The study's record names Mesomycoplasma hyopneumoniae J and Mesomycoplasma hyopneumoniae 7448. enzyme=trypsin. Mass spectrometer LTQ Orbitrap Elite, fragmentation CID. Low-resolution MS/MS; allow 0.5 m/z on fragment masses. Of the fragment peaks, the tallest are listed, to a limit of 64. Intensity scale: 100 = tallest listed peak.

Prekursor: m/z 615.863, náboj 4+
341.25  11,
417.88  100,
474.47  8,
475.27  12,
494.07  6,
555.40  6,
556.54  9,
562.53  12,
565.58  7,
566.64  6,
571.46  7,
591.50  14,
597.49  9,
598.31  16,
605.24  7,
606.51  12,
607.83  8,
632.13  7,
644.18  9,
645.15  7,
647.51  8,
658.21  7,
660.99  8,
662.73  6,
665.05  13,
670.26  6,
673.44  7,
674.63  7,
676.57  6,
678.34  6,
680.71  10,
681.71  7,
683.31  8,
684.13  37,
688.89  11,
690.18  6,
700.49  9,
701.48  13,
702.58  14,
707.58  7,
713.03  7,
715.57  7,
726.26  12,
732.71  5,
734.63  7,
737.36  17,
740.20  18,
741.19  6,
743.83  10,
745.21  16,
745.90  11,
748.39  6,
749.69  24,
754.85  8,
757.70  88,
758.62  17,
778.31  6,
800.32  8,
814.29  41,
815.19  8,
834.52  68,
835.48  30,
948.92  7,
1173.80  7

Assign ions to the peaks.
417.88 y8++, 757.70 b13++, 834.52 y8, 814.29 b14++, 684.13 b12++, 835.48 y8 isotope, 740.20 b20+++, 737.36 y7, 745.21 y20+++, 665.05 y18+++, 341.25 b3, 474.47 y9++, 660.99 y12++, 565.58 y5, 1173.80 y21++, 734.63 y13++

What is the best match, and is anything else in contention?
1) NLIKPLKGEFLIFLPGDAHLPK [near certain, 99%]